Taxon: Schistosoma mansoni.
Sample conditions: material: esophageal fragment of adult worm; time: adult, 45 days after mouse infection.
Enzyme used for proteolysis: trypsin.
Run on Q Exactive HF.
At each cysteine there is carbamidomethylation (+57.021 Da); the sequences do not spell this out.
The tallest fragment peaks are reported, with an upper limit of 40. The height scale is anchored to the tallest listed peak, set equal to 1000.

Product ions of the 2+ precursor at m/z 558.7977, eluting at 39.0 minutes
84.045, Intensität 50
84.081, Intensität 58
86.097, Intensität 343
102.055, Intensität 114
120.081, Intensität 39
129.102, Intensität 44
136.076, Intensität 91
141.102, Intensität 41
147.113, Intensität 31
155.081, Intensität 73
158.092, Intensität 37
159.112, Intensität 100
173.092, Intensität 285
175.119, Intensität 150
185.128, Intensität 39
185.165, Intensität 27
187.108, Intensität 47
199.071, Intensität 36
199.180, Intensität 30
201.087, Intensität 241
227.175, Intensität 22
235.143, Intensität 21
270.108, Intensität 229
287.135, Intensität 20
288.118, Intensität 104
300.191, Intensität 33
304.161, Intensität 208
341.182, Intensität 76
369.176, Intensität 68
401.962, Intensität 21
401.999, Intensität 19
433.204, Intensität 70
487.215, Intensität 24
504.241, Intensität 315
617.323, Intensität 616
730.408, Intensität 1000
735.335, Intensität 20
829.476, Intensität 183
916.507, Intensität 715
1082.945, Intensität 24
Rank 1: AESVLLAEER [firm]
Mods: none; Intensity explained: 89%; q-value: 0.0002; Observed mass: 1115.581 Da; Order taken from the database: A1-E2
Assigned peaks: y6 (730.41); y8 (916.51); y5 (617.32); imm(L/I) (86.10); y4 (504.24); a2 (173.09); b2 (201.09); b3-18 (270.11); y2 (304.16); y7 (829.48); y1 (175.12); imm(E) (102.06); b3 (288.12); SV-28 internal (159.11); y3 (433.20); b4-18 (369.18); imm(E-18) (84.05); SV internal (187.11); LA internal (185.13); y1-17 (158.09); SVL internal (300.19); LL-28 internal (199.18); y4-17 (487.22); LL internal (227.18); y2-17 (287.14)